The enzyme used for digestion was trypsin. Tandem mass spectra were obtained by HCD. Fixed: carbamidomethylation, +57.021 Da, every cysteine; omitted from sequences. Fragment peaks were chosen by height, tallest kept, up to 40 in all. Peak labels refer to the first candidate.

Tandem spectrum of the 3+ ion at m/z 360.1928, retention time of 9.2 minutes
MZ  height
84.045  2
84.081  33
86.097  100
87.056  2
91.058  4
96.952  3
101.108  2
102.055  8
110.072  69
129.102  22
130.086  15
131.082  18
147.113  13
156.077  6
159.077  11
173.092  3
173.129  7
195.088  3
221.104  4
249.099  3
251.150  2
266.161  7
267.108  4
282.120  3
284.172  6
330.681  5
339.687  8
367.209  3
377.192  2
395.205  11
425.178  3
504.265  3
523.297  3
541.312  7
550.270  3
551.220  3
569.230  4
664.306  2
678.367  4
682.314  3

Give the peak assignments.
147.113 y1 +K, 284.172 y2 +H, 541.312 y5 +GSL, 678.367 y6 +H, 339.687 y6²⁺, 682.314 b7, 129.102 y1-H2O, 130.086 y1-NH3, 266.161 y2-H2O, 523.297 y5-H2O, 330.681 y6-H2O²⁺, 395.205 y7-H2O²⁺, 664.306 b7-H2O, 173.129 a2, 131.082 int SA-CO, 159.077 int SA, 195.088 int HG, 249.099 int EH-H2O, 251.150 int LH, 267.108 int EH, 282.120 int HGS, 425.178 int SAEH, 84.045 imm. E-H2O, 84.081 imm. K-NH3, 86.097 imm. L/I, 101.108 imm. K, 102.055 imm. E, 110.072 imm. H

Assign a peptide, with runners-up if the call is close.
LSAEHGSLHK - 0.99

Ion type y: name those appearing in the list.
y1, y2, y5 and y6.